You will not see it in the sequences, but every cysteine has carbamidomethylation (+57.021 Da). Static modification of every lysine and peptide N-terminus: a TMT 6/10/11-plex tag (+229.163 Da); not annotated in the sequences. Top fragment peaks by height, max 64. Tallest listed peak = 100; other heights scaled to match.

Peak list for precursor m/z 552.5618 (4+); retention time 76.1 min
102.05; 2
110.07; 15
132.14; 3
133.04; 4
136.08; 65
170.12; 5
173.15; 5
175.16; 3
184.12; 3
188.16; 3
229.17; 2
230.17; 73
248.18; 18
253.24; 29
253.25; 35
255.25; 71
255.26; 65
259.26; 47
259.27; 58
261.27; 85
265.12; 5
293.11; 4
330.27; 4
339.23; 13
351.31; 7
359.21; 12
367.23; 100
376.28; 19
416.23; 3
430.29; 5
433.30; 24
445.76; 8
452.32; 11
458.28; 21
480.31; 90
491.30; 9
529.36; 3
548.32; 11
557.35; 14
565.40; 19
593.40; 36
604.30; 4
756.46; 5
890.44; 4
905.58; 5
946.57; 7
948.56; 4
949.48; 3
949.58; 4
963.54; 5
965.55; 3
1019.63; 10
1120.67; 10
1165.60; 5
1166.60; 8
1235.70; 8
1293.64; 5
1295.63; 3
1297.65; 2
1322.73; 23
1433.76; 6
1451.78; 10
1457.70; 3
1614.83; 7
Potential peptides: {"HLIYESDTNKDGK": "99%"}
Modified residues: only the fixed ones; Theoretical neutral mass: 2206.2202 Da; Precursor mass error: -1.0 ppm; Share of listed intensity explained: 50%; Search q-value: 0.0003; Taxon: Mytilus galloprovincialis; Order not shown by the fragments: none
Explained peaks:
102.05; 2 = immonium E
110.07; 15 = immonium H
132.14; 3 = n/a
133.04; 4 = n/a
136.08; 65 = immonium Y
170.12; 5 = n/a
173.15; 5 = n/a
175.16; 3 = n/a
184.12; 3 = b1(2+)
188.16; 3 = n/a
229.17; 2 = n/a
230.17; 73 = tag ion
248.18; 18 = n/a
253.24; 29 = n/a
253.25; 35 = n/a
255.25; 71 = n/a
255.26; 65 = n/a
259.26; 47 = n/a
259.27; 58 = n/a
261.27; 85 = n/a
265.12; 5 = internal-YE-CO
293.11; 4 = internal-YE
330.27; 4 = n/a
339.23; 13 = a1
351.31; 7 = n/a
359.21; 12 = n/a
367.23; 100 = b1
376.28; 19 = y1
416.23; 3 = n/a
430.29; 5 = n/a
433.30; 24 = y2
445.76; 8 = n/a
452.32; 11 = a2
458.28; 21 = n/a
480.31; 90 = b2
491.30; 9 = n/a
529.36; 3 = n/a
548.32; 11 = y3
557.35; 14 = n/a
565.40; 19 = a3
593.40; 36 = b3
604.30; 4 = n/a
756.46; 5 = b4
890.44; 4 = n/a
905.58; 5 = y4
946.57; 7 = n/a
948.56; 4 = n/a
949.48; 3 = n/a
949.58; 4 = n/a
963.54; 5 = n/a
965.55; 3 = n/a
1019.63; 10 = y5
1120.67; 10 = y6
1165.60; 5 = n/a
1166.60; 8 = n/a
1235.70; 8 = y7
1293.64; 5 = n/a
1295.63; 3 = n/a
1297.65; 2 = n/a
1322.73; 23 = y8
1433.76; 6 = y9-H2O
1451.78; 10 = y9
1457.70; 3 = n/a
1614.83; 7 = y10

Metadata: The sample was obtained from Mytilus galloprovincialis. The study tests how two cryoprotectants, dimethyl sulfoxide and ethylene glycol, affect Mediterranean mussel oocytes, either alone with flash freezing or followed by monitored slow freezing, against seawater controls. Oocytes from four females were split into five treatments. The 20 samples were TMT-labelled and pooled, so each run holds a mix of conditions. Experimental condition: material: oocytes; multiplexed conditions: seawater control, DMSO 1.5 M, ethylene glycol 1.5 M, each cryoprotectant with flash freezing or monitored slow freezing; fraction: 4. Proteins were proteolysed with trypsin. The spectra were recorded on LTQ Orbitrap Elite.